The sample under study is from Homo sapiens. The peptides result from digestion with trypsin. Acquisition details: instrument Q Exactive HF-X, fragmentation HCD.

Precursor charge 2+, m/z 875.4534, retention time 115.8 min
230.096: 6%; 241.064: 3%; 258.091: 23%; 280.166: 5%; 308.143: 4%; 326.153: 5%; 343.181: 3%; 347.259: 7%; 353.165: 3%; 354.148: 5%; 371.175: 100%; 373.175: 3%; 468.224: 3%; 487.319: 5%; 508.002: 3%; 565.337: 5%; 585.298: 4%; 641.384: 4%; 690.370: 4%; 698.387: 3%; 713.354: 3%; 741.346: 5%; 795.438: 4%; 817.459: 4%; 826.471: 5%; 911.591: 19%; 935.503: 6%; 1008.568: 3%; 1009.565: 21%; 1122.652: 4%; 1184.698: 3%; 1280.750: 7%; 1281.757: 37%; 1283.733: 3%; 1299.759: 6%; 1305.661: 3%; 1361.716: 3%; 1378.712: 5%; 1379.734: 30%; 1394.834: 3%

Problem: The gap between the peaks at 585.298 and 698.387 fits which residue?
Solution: The residue mass of leucine or isoleucine (L/I) is 113.084, which matches the gap of 113.089.

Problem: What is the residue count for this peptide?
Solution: 15 residues long.

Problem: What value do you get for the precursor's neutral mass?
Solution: In daltons, 1748.892, from (m/z − 1.00728) × 2.

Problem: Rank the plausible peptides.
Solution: C(cam)PLPC(cam)IPTLIGT(ph)PVK(+4)
Certainty: 0.99

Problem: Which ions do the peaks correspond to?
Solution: b3 (371.175), y12-H3PO4 (1281.757), y12 (1379.734), b2 (258.091), y9 (1009.565), y9-H3PO4 (911.591), y3 (347.259), a2 (230.096), prec-H3PO4++ (826.471), b6 (741.346), y5-H3PO4 (487.319), y12++ (690.370), y10 (1122.652), y12-H3PO4++ (641.384), y14++ (795.438), y5 (585.298), b4 (468.224), y12-H2O (1361.716), b3-H2O (353.165), a3 (343.181), y6 (698.387), y13-H3PO4 (1394.834), b12-H3PO4 (1305.661), y11-H3PO4 (1184.698)

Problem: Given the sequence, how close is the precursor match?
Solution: Compared with the calculated m/z (875.4527), the error amounts to +0.8 ppm.